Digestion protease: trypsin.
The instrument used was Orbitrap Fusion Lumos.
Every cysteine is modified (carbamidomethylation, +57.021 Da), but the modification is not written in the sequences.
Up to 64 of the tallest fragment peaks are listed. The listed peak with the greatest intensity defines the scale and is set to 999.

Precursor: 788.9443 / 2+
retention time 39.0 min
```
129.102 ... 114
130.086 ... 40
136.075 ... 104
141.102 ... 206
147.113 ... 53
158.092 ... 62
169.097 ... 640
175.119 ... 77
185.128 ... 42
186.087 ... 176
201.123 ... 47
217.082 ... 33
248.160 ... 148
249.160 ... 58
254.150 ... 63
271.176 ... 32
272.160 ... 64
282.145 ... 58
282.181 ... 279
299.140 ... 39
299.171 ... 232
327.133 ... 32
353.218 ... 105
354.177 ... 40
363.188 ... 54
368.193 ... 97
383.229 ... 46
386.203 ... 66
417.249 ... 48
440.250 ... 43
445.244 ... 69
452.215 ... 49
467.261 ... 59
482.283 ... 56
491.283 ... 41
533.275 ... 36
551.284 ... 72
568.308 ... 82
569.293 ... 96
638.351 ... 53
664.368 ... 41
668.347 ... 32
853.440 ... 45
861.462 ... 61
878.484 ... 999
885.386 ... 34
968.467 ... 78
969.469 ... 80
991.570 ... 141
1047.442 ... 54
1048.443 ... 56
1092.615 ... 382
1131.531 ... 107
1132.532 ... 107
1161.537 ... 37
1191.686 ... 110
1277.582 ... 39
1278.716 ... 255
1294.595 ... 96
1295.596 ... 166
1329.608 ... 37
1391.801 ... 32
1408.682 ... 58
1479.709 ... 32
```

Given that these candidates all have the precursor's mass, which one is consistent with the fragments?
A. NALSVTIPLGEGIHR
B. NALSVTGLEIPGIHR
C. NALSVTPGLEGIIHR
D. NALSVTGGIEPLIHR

NALSVTIPLGEGIHR, listed as A. Matched b and y ions stand at 12 for A, 10 for B, 9 for C and 9 for D.

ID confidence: firm
Assignments:
y1	175.12
y4	482.28
y6	668.35
y8	878.48
y9	991.57
y10	1092.62
y11	1191.69
y12	1278.72
y13	1391.80
b2	186.09
b3	299.17
b4	386.20
y8-NH3	861.46
b3-NH3	282.15
b4-H2O	368.19
b5-H2O	467.26
b6-H2O	568.31
b6-NH3	569.29
a2	158.09
a3	271.18
int(AL)	185.13
int(LS)	201.12
int(ALS-H2O)	254.15
int(ALS)	272.16